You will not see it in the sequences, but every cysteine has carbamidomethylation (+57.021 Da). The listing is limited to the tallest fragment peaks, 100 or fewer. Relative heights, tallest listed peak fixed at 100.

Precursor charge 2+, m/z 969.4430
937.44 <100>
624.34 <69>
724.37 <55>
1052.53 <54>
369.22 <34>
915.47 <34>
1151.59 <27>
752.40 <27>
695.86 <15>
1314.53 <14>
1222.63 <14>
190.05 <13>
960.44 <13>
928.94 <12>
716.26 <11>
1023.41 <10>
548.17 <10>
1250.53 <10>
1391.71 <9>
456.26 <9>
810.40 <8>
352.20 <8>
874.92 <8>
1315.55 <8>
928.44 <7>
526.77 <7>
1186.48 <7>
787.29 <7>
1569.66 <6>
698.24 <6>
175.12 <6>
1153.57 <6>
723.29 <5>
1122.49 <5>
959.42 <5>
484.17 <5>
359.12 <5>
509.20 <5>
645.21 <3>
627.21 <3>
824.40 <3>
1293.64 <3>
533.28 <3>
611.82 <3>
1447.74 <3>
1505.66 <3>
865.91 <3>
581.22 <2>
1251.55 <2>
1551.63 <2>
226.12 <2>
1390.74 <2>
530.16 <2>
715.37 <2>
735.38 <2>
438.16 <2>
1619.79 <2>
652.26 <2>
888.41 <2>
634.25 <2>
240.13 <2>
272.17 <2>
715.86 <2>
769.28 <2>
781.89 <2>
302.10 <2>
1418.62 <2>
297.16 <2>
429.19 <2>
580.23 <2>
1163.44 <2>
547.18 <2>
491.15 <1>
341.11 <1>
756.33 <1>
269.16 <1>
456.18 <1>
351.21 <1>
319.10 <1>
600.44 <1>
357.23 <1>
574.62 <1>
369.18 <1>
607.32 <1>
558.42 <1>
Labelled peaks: 937.44: precursor-CH4SO(2+), 624.34: y6, 724.37: y14(2+), 1052.53: y9, 369.22: y3, 915.47: y8, 1151.59: y10, 752.40: y7, 695.86: y13(2+), 1314.53: b12, 1222.63: y11, 960.44: precursor-H2O(2+), 716.26: b7, 1023.41: b10, 548.17: b5, 456.26: y4, 352.20: y3-NH3, 526.77: y9(2+), 1186.48: b11, 787.29: b8, 1569.66: b15, 698.24: b7-H2O, 175.12: y1, 1122.49: b11-CH4SO, 1293.64: y12, 611.82: y11(2+), 1447.74: y14, 865.91: y17-NH3(2+), 226.12: int. QP, 1390.74: y13, 530.16: b5-H2O, 715.37: y14-H2O(2+), 735.38: y7-NH3, 240.13: int. PAA, 272.17: y2, 715.86: y14-NH3(2+), 769.28: b8-H2O, 297.16: int. QPA, 491.15: b4, 351.21: y3-H2O, 607.32: y6-NH3
Putative peptide: (+43.01)-M(+15.99)EGNGPAAVHYQPASPPR
Confidence: 0.90
Modifications: carbamylation on the N-terminus and oxidation on M1 | Molecular formula: C82H124N26O27S | Calculated mass: 1936.8850 Da | Precursor error: -7.0 ppm | Bonds covered: 13 of 17 | Protein match: Protein N-terminal glutamine amidohydrolase (NTAQ1, Q96HA8) | Species: Homo sapiens | Residues whose order the peaks leave open: M1-N4, P13-A14

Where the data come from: Species sampled: Homo sapiens. The digest was prepared with trypsin. Fragmentation used: HCD.